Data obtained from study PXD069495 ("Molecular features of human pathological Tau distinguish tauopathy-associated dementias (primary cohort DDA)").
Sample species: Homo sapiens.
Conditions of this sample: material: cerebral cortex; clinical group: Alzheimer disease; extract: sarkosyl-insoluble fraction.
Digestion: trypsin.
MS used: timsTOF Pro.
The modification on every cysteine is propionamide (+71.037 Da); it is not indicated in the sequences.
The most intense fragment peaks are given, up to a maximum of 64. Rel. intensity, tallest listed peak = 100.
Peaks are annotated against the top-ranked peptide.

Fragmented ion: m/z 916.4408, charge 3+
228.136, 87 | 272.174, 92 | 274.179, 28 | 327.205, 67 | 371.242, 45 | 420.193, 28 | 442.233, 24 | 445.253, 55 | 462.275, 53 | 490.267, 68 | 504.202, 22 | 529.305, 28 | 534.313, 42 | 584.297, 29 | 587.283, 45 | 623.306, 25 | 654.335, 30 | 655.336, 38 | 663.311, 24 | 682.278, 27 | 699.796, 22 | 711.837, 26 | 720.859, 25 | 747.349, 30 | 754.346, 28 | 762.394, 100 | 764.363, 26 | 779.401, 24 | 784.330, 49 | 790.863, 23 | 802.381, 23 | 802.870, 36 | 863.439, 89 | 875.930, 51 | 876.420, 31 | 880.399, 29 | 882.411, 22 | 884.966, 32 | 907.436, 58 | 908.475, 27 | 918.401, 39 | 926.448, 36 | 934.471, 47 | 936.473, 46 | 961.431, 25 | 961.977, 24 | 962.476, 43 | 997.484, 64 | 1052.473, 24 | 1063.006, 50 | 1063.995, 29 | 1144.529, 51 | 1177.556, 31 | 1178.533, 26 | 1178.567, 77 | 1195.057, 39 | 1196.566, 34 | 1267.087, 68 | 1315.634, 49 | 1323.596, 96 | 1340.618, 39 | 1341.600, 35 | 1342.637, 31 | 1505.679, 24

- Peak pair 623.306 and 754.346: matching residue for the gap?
  The separation is 131.040, consistent with methionine (M) at residue mass 131.040.

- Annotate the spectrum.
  {"y7": 882.411, "y11": 1323.596, "y12^2+": 711.837, "y13^2+": 747.349, "y14^2+": 790.863, "y16^2+": 875.930, "y17^2+": 926.448, "y18^2+": 961.977, "y20^2+": 1063.006, "y21^2+": 1144.529, "y22^2+": 1195.057, "y24^2+": 1267.087, "b6": 623.306, "b7": 754.346, "b10": 997.484, "b5-H2O": 442.233, "y18^2+ iso1": 962.476}

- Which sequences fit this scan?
  TIGSTYMAATGLSAVPSQEHSQEPER (confident)
Probable second peptide in the scan: INVYYNEATGGNYVPR (2+, m/z 915.44): b2 228.136, y2 272.174, b3 327.205, y3 371.242, b4 490.267, y7 762.394, y8 863.439, y9 934.471, y11 1177.556, y12 1340.618